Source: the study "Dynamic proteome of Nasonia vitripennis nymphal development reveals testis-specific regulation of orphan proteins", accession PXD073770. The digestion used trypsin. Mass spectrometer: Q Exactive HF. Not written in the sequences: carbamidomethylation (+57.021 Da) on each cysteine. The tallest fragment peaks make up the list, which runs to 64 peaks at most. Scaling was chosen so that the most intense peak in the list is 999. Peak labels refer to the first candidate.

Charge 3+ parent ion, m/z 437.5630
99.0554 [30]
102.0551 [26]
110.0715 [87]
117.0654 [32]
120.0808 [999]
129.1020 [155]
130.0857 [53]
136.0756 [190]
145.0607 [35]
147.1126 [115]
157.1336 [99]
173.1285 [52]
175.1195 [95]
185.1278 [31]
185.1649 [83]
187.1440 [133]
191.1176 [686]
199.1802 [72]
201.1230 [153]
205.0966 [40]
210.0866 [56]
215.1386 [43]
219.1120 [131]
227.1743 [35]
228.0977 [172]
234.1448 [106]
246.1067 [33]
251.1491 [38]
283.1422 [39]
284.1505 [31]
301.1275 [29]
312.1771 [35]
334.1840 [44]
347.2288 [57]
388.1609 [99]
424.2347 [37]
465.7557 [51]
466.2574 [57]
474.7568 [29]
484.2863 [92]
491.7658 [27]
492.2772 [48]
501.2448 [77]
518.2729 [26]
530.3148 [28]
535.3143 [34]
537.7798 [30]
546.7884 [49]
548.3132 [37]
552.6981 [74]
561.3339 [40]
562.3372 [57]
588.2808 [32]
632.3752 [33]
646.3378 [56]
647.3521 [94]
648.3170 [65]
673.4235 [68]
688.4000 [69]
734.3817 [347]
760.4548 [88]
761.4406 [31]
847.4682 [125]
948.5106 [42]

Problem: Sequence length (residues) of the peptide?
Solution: Number of residues: 12.

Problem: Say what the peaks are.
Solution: 147.1126 y1, 234.1448 y2, 347.2288 y3, 484.2863 y4, 647.3521 y5, 734.3817 y6, 847.4682 y7, 424.2347 y7(2+), 948.5106 y8, 474.7568 y8(2+), 518.2729 y9(2+), 546.7884 y10(2+), 219.1120 b2, 129.1020 y1-H2O, 130.0857 y1-NH3, 465.7557 y8-H2O(2+), 537.7798 y10-H2O(2+), 191.1176 a2, 117.0654 int(GS-CO), 145.0607 int(GS), 173.1285 int(LS-CO), 187.1440 int(TL-CO), 201.1230 int(LS), 205.0966 int(FG), 215.1386 int(TL), 228.0977 int(GST-H2O), 246.1067 int(GST), 251.1491 int(HI), 301.1275 int(YH), 388.1609 int(SYH), 501.2448 int(LSYH), 110.0715 imm(H), 120.0808 imm(F), 136.0756 imm(Y), 466.2574 y8-H2O(2+)+i

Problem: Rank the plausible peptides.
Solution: AFGSTLSYHISK
Confidence: firm
Other candidates: none close